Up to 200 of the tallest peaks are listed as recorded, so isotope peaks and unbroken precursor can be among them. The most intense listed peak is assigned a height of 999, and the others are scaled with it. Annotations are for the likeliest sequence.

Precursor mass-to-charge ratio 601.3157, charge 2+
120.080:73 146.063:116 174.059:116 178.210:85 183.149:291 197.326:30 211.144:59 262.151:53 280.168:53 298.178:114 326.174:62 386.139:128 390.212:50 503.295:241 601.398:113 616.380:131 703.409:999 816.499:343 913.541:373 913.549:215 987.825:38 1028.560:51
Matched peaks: [(262.151, "y2"), (390.212, "y3"), (503.295, "y4"), (616.380, "y5"), (703.409, "y6"), (816.499, "y7"), (913.549, "y8"), (174.059, "b1"), (386.139, "b3"), (146.063, "a1"), (183.149, "PI-CO internal"), (211.144, "PI internal"), (280.168, "PIS-H2O internal"), (298.178, "PIS internal"), (326.174, "DPI internal")]
ID: [Acetyl]-MDPISILQSR
Conf.: 0.99
Mods: acetylation on the N-terminus
Molecular formula: C51H88N14O17S
Precursor error: -0.3 ppm
Cleavages seen: 8 of 9
Measured neutral mass: 1200.617 Da
Residues whose order the peaks leave open: S9-R10

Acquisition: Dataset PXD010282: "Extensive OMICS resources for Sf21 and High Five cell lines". The study's record names Spodoptera frugiperda and Trichoplusia ni. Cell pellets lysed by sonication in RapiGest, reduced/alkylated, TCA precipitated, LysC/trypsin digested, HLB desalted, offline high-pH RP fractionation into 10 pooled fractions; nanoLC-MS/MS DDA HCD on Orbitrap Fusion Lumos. Sample conditions: strain: High Five; material: cells; extract: tryptic peptides, high pH reversed-phase prefractionated; method: MaxQuant Andromeda peak list, HCD FTMS. Enzyme used for proteolysis: trypsin. Fragments with a clear isotope pattern were recalculated as singly charged ions.